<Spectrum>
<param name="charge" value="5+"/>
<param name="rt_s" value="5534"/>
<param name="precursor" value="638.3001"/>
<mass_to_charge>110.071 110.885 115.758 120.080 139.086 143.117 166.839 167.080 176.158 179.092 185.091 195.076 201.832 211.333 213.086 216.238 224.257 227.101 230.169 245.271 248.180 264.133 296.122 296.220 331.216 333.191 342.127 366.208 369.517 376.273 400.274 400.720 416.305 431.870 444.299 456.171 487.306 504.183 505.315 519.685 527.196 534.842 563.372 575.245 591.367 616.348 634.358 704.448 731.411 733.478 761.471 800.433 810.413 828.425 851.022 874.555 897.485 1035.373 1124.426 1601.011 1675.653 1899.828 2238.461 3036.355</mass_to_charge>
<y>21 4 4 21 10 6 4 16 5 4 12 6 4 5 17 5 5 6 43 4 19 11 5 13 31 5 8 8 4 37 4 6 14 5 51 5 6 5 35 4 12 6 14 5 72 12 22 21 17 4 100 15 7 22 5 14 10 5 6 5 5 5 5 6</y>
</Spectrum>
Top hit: (+229.16)-TLFLGIPDENFEDHS(+79.97)APPS(+79.97)PEEK(+229.16)
Confidence: confident
Alternative assignments: -
Elemental formula: C131[13C]8H211N29[15N]2O50P2; Error: +1.1 ppm; Bond coverage: 10 of 22; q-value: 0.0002; Protein's organism: Homo sapiens; Neutral mass: 3186.464 Da
Fragment assignments: 376.273 = y1 +K(+229.16), 505.315 = y2 +E, 634.358 = y3 +E, 731.411 = y4 +P, 366.208 = y4 2+, 331.216 = b1 +(+229.16)-T, 444.299 = b2 +L, 591.367 = b3 +F, 704.448 = b4 +L, 761.471 = b5 +G, 874.555 = b6 +I, 487.306 = y2-H2O, 616.348 = y3-H2O, 800.433 = y5-H3PO4, 400.720 = y5-H3PO4 2+, 897.485 = y6-H3PO4, 416.305 = a2, 563.372 = a3, 733.478 = a5, 185.091 = internal PD-CO, 213.086 = internal PD, 227.101 = internal PE, 342.127 = internal PDE, 456.171 = internal PDEN, 110.071 = imm. H, 120.080 = imm. F, 230.169 = cleaved tag

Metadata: The sample under study is from Homo sapiens. Sample conditions: strain: KKU-100; material: biliary tract cancer cells; extract: IMAC phosphopeptide enrichment. The enzyme used for digestion was trypsin. Tandem mass spectra were obtained on Q Exactive.